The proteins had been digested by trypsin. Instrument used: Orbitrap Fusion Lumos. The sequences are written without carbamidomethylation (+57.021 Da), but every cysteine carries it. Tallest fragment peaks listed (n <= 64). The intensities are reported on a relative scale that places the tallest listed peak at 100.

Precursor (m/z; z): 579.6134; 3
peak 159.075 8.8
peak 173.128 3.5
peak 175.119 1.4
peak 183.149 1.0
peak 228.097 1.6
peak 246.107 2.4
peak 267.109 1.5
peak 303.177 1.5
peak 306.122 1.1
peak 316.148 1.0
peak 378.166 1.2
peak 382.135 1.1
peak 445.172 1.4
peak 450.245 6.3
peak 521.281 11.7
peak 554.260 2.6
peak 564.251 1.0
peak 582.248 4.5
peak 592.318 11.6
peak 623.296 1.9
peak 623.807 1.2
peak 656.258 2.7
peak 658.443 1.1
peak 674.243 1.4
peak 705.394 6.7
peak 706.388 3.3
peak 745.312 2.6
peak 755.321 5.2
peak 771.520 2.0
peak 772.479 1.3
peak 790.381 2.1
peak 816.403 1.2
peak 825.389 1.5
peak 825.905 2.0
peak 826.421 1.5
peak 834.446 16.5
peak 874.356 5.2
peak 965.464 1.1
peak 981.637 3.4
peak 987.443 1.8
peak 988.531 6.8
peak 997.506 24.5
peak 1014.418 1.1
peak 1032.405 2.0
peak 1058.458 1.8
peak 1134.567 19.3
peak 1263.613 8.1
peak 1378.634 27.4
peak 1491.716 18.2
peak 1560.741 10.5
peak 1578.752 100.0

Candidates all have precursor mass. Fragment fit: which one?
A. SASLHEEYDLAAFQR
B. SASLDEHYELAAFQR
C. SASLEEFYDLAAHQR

B, which is SASLDEHYELAAFQR.

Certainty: high, 99%
What each peak is:
y13+: 1578.752
y11+: 1378.634
y8+: 997.506
y9+: 1134.567
y12+: 1491.716
y7+: 834.446
y4+: 521.281
y5+: 592.318
y13-H2O+: 1560.741
b2+: 159.075
y10+: 1263.613
y6+: 705.394
y3+: 450.245
b3+: 246.107
y10-H2O++: 623.296
b3-H2O+: 228.097
y14++: 825.389
y2+: 303.177
int. EH: 267.109
y1+: 175.119
b9-H2O+: 1014.418
int. DEH: 382.135
b10-H2O++: 564.251
int. SLD: 316.148